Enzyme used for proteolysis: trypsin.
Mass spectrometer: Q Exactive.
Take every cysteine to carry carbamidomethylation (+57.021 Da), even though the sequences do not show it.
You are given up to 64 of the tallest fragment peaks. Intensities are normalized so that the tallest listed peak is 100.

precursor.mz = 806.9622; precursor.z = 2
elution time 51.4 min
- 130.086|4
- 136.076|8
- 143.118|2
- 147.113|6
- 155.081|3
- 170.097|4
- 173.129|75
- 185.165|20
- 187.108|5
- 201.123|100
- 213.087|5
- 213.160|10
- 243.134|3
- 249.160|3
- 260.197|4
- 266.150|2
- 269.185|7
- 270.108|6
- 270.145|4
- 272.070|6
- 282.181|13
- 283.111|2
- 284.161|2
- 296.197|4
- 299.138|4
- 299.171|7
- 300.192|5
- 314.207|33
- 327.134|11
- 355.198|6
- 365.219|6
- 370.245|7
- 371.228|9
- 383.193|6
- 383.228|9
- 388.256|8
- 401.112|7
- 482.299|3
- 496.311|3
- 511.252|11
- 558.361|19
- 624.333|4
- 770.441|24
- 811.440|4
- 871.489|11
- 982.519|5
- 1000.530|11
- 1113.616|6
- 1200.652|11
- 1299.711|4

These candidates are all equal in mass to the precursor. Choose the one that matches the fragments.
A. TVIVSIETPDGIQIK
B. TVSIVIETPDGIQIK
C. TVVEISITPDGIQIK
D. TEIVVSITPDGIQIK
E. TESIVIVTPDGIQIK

The answer is A. How many b and y ions match? 12 for A, 9 for B, 8 for C, 6 for D and 6 for E.

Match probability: 99%
Matched peaks: 130.09 y1-NH3+ | 147.11 y1+ | 173.13 a2+ | 185.17 internal VI-CO | 187.11 internal VS | 201.12 b2+ | 213.09 internal PD | 213.16 internal VI | 243.13 internal IE | 260.20 y2+ | 270.11 internal PDG | 282.18 internal IVS-H2O | 296.20 b3-H2O+ | 299.17 internal GIQ | 300.19 internal IVS | 314.21 b3+ | 370.25 y3-H2O+ | 371.23 y3-NH3+ | 383.19 internal PDGI | 388.26 y3+ | 482.30 b5-H2O+ | 511.25 internal PDGIQ | 558.36 y5+ | 624.33 internal PDGIQI | 770.44 y7+ | 871.49 y8+ | 982.52 y9-H2O+ | 1000.53 y9+ | 1113.62 y10+ | 1200.65 y11+ | 1299.71 y12+